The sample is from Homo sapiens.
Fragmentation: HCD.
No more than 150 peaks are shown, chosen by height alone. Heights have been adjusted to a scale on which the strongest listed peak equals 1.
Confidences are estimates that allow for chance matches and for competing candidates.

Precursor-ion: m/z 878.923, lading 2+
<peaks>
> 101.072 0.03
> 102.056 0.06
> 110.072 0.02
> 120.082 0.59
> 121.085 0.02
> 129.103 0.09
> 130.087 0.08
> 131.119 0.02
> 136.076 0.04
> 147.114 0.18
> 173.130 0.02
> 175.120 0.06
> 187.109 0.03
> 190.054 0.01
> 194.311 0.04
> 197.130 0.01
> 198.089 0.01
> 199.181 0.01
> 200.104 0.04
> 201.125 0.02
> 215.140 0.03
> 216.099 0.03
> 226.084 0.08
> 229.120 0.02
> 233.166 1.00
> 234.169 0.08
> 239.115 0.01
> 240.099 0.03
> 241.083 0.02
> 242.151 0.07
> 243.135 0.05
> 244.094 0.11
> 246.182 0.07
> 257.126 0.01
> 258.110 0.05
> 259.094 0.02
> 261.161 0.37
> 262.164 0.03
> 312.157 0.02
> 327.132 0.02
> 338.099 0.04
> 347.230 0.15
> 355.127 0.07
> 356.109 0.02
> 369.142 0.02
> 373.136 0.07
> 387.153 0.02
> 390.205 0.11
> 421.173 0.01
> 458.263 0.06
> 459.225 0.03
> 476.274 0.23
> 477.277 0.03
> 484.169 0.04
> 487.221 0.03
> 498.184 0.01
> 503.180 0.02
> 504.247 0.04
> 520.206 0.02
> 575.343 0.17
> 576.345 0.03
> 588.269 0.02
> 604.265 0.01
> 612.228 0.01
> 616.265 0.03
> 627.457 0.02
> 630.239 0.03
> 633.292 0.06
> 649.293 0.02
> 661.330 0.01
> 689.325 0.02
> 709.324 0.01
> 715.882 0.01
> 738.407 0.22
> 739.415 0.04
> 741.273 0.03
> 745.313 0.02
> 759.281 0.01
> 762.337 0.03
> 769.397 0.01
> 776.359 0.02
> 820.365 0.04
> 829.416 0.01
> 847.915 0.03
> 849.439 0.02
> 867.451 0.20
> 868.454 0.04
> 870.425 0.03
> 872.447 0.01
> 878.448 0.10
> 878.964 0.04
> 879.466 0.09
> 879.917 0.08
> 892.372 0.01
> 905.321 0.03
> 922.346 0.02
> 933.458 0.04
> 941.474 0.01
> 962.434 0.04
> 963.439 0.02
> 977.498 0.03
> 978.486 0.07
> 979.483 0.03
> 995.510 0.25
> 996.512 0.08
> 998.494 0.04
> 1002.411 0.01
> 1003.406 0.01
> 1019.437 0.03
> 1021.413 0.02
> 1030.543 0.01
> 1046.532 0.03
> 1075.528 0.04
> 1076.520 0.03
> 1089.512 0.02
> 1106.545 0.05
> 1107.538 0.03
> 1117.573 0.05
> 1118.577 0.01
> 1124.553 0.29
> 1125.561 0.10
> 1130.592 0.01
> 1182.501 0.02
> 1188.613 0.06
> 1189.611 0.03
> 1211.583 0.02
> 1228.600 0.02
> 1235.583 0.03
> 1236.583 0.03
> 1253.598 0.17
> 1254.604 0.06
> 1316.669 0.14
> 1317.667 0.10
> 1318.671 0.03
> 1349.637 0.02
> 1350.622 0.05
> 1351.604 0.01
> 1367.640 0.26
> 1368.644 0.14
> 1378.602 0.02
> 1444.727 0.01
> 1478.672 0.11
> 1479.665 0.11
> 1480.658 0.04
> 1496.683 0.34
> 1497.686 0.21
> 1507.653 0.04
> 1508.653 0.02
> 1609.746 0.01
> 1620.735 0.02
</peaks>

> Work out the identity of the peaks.
101.072 [Imm-Q] | 102.056 [Imm-E] | 120.082 [Imm-F] | 121.085 [Imm-F 13C] | 129.103 [y_1-H2O] | 130.087 [y_1-NH3] | 136.076 [Imm-Y] | 147.114 [y_1] | 173.130 [int. TV-CO] | 201.125 [int. TV] | 215.140 [int. IE-CO] | 216.099 [int. EN-CO] | 226.084 [int. EN-H2O] | 229.120 [int. VQ[Deamidated]] | 233.166 [a_2] | 234.169 [a_2 13C] | 240.099 [int. EQ-H2O] | 241.083 [int. EE-H2O] | 243.135 [int. IE] | 244.094 [int. EN] | 246.182 [y_2] | 258.110 [int. EQ] | 259.094 [int. EE] | 261.161 [b_2] | 262.164 [b_2 13C] | 347.230 [y_3] | 355.127 [int. ENE-H2O] | 369.142 [int. EEQ-H2O] | 373.136 [int. ENE] | 387.153 [int. EEQ] | 390.205 [b_3] | 421.173 [int. QEY] | 458.263 [y_4-H2O] | 476.274 [y_4] | 477.277 [y_4 13C] | 487.221 [b_4-NH3] | 504.247 [b_4] | 575.343 [y_5] | 576.345 [y_5 13C] | 616.265 [b_5-NH3] | 633.292 [b_5] | 738.407 [y_6] | 739.415 [y_6 13C] | 745.313 [b_6-NH3] | 762.337 [b_6] | 849.439 [y_7-H2O] | 867.451 [y_7] | 868.454 [y_7 13C] | 977.498 [y_8-H2O] | 978.486 [y_8-NH3] | 979.483 [y_8-NH3 13C] | 995.510 [y_8] | 996.512 [y_8 13C] | 1002.411 [b_8-NH3] | 1003.406 [b_8-NH3 13C] | 1019.437 [b_8] | 1106.545 [y_9-H2O] | 1124.553 [y_9] | 1125.561 [y_9 13C] | 1182.501 [b_9] | 1235.583 [y_10-H2O] | 1236.583 [y_10-H2O 13C] | 1253.598 [y_10] | 1254.604 [y_10 13C] | 1349.637 [y_11-H2O] | 1350.622 [y_11-NH3] | 1367.640 [y_11] | 1368.644 [y_11 13C] | 1478.672 [y_12-H2O] | 1479.665 [y_12-H2O 13C] | 1480.658 [y_12-H2O 13C2] | 1496.683 [y_12] | 1497.686 [y_12 13C]

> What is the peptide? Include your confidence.
#1 FIENEEQEYVQ[Deamidated]TVK (99%)

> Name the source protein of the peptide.
Annexin A1 (ANXA1, P04083), residues 13 to 26.